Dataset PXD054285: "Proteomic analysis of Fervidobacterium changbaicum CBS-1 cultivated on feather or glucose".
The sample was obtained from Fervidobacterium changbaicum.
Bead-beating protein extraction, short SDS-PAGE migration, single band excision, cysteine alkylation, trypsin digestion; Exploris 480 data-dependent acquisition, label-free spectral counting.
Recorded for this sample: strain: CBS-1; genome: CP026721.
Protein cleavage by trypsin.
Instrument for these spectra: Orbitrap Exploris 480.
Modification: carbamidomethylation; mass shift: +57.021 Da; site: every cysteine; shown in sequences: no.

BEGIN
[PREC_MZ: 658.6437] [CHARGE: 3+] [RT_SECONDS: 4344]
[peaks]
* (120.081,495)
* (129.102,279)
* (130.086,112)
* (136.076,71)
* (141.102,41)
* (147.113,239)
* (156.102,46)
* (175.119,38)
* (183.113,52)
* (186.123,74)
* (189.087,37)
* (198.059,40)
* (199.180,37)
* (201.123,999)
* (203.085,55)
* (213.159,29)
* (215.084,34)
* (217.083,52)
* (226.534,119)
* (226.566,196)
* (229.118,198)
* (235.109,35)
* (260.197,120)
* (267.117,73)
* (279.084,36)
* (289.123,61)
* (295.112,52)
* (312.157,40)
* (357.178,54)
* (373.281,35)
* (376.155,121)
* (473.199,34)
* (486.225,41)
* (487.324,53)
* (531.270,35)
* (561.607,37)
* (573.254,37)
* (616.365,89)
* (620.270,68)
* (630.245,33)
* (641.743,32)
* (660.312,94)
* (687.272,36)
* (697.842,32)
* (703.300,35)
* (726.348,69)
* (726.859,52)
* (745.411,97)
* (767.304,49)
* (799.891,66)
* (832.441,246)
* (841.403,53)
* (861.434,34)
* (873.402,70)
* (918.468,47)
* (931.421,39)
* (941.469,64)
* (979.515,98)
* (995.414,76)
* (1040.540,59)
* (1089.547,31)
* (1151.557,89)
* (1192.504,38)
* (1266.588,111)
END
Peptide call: DIM(+15.99)FGKDGDFSEENLIK
P(correct): 99%
Also possible: none
Mods: oxidation on M3
Elemental formula: C86H132N20O31S
Monoisotopic mass: 1972.9088 Da
Backbone bonds with an ion: 14 of 16
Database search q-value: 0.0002
Fragment ions:
ion	m/z
immonium F	120.081
y(1)-H2O	129.102
y(1)-NH3	130.086
y(1)	147.113
internal-GK	186.123
internal-SE-CO	189.087
a(2)	201.123
internal-SE	217.083
b(2)	229.118
internal-FS	235.109
y(2)	260.197
internal-M(+15.99)F-CO	267.117
internal-M(+15.99)F	295.112
b(3)-CH4SO	312.157
internal-ENL	357.178
y(3)	373.281
b(3)	376.155
y(4)	487.324
y(5)	616.365
y(12)^2	697.842
y(13)^2	726.348
y(6)	745.411
y(14)^2	799.891
y(7)	832.441
y(15)-CH4SO^2	841.403
y(15)^2	873.402
b(9)-CH4SO	931.421
y(8)	979.515
b(9)	995.414
y(10)	1151.557
y(11)	1266.588